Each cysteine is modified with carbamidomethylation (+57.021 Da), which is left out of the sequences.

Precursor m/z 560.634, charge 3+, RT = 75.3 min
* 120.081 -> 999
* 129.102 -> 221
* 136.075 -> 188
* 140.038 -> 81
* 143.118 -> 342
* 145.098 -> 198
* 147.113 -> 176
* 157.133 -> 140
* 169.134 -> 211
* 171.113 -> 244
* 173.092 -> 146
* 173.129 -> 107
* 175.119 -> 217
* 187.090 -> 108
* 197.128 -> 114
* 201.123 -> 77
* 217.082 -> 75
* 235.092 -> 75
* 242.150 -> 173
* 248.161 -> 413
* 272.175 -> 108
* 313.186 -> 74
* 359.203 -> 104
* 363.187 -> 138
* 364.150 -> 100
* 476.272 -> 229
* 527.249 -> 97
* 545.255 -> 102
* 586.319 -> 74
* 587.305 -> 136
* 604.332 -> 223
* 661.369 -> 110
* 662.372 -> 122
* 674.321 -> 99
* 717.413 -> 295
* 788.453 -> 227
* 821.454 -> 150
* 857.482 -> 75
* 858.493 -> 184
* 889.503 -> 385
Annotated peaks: y1 +K 147.113, y2 +T 248.161, y3 +D 363.187, y4 +L 476.272, y5 +Q 604.332, y6 +I 717.413, y7 +A 788.453, y8 +T 889.503, b2 +VA 171.113, b6 545.255, y1-H2O 129.102, y3-H2O++ 173.092, y5-H2O 586.319, y5-NH3 587.305, b6-H2O 527.249, b7-H2O 674.321, a2 143.118, internal VT-CO 173.129, internal VT 201.123, internal SE 217.082, internal IQ 242.150, internal AIQ 313.186, internal SEF 364.150, imm F 120.081
Possible sequences:
- VAGTSEFVTAIQLDTK 0.99
Modified residues: none; Calculated mass: 1678.8778 Da; Explained intensity: 70%; Backbone bonds with an ion: 10 of 15; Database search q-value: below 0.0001; Residues the ladder does not order: V1-A2, G3-E6, F7-V8

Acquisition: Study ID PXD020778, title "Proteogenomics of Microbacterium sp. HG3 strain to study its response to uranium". The sample was sourced from Microbacterium sp. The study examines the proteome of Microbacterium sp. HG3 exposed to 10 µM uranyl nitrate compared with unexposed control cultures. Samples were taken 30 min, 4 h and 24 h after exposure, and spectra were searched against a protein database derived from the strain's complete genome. Experimental condition: strain: HG3. The digesting enzyme was trypsin. The mass spectrometer used for acquisition was Q Exactive HF.